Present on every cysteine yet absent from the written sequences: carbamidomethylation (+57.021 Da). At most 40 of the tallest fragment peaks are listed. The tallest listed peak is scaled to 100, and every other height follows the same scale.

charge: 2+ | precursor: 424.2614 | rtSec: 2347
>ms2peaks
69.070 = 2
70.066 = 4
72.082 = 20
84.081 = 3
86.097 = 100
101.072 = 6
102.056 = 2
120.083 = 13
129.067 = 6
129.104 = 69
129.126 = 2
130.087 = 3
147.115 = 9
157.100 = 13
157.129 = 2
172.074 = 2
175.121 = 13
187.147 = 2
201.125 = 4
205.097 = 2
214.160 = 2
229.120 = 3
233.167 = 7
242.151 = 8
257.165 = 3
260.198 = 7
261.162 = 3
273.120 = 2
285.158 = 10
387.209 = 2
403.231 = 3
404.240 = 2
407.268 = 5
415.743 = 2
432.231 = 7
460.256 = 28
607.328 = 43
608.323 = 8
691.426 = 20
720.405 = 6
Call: GVGNIFIK
Confidence in the match: 0.95
Precursor mass error: +14.0 ppm
Share of listed intensity explained: 66%
Backbone bonds with an ion: 4 of 7
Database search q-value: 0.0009
Neutral mass: 846.508 Da
Specificity: one end was not made by the enzyme
Order not fixed by the main ion series: G1-V2, G3-I5
Assigned peaks: {"Imm-V": 72.082, "Imm-K-NH3": 84.081, "Imm-L/I": 86.097, "Imm-F": 120.083, "a2": 129.104, "y1-NH3": 130.087, "y1": 147.115, "b2": 157.100, "internal GN": 172.074, "internal IF-CO": 233.167, "y2": 260.198, "internal IF": 261.162, "internal GNI": 285.158, "y3": 407.268, "precursor-NH3++": 415.743, "internal GNIF": 432.231, "y6": 691.426}

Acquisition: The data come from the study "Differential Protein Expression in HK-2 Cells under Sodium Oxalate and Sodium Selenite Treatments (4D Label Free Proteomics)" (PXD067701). Derived from Homo sapiens. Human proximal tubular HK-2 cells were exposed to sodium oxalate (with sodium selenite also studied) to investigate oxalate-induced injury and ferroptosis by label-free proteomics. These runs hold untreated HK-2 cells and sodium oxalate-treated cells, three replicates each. Conditions of this sample: strain: HK-2; material: cells. The proteins were cleaved with trypsin. Instrument = Q Exactive; fragmentation = HCD.